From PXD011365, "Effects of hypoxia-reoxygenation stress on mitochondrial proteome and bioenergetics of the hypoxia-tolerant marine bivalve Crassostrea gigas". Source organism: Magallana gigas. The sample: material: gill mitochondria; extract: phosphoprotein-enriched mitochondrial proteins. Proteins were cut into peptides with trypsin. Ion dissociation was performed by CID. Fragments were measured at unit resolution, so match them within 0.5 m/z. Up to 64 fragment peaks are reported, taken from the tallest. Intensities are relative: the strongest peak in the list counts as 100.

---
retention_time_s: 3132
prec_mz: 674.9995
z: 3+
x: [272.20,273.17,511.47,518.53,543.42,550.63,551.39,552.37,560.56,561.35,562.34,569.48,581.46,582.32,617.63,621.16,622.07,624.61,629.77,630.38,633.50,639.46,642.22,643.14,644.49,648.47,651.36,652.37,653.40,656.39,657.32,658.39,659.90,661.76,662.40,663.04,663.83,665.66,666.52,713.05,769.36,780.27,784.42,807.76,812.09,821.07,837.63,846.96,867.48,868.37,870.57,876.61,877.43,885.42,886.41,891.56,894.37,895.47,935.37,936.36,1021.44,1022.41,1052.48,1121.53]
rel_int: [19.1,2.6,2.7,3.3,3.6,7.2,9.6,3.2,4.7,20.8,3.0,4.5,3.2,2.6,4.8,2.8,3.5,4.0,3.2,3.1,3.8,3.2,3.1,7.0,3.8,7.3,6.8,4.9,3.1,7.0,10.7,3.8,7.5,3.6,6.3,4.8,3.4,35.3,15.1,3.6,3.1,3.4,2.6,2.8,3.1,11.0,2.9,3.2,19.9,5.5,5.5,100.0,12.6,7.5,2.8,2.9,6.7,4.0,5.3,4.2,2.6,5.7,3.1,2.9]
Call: SPVVSETGQPGVYHPTDPR 0.90
Chemical formula: C88H135N25O30 | Theoretical neutral mass: 2021.9807 Da | Precursor error: -2.0 ppm | Explained intensity: 30% | Backbone bonds with an ion: 5 of 18 | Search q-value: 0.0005 | Neutral mass: 2021.977 Da | Order not shown by the fragments: S1-V3, S5-E6, G8-D17, P18-R19
Identified fragments: {"272.20": "y2", "662.40": "y12^2", "713.05": "y13^2", "821.07": "y15^2", "870.57": "y16^2", "876.61": "b17^2"}